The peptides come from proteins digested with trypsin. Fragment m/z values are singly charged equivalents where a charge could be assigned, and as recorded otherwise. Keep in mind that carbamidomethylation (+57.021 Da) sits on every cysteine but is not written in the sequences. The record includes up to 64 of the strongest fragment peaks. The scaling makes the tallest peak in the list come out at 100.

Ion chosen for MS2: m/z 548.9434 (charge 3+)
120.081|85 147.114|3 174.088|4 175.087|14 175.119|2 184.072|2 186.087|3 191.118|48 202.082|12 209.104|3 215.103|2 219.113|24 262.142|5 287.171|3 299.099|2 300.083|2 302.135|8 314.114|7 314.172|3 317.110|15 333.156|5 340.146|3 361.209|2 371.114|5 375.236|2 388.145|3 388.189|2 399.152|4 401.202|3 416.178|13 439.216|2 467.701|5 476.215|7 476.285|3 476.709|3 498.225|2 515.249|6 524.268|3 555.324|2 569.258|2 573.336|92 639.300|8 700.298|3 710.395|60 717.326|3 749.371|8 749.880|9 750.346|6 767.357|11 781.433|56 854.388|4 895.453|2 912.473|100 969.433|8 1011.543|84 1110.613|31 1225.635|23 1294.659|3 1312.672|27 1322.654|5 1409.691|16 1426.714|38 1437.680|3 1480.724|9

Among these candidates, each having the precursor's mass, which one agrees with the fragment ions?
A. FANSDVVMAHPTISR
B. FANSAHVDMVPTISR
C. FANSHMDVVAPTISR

Option A. Totals of matched b and y ions: 16 for A, 11 for B and 11 for C.

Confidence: confident
Annotated peaks: 175.119 = y1 | 375.236 = y3 | 476.285 = y4 | 573.336 = y5 | 287.171 = y5 2+ | 710.395 = y6 | 781.433 = y7 | 912.473 = y8 | 1011.543 = y9 | 1110.613 = y10 | 1225.635 = y11 | 1312.672 = y12 | 1426.714 = y13 | 749.371 = y14 2+ | 219.113 = b2 | 333.156 = b3 | 555.324 = y5-H2O | 895.453 = y8-NH3 | 1294.659 = y12-H2O | 1409.691 = y13-NH3 | 1480.724 = y14-NH3 | 191.118 = a2 | 174.088 = int NS-CO | 184.072 = int NS-H2O | 186.087 = int AN | 202.082 = int NS | 209.104 = int AH | 215.103 = int DV | 299.099 = int NSD-H2O | 302.135 = int SDV | 314.172 = int DVV | 317.110 = int NSD | 340.146 = int MAH | 388.145 = int ANSD | 401.202 = int SDVV | 416.178 = int NSDV | 439.216 = int VMAH | 120.081 = imm F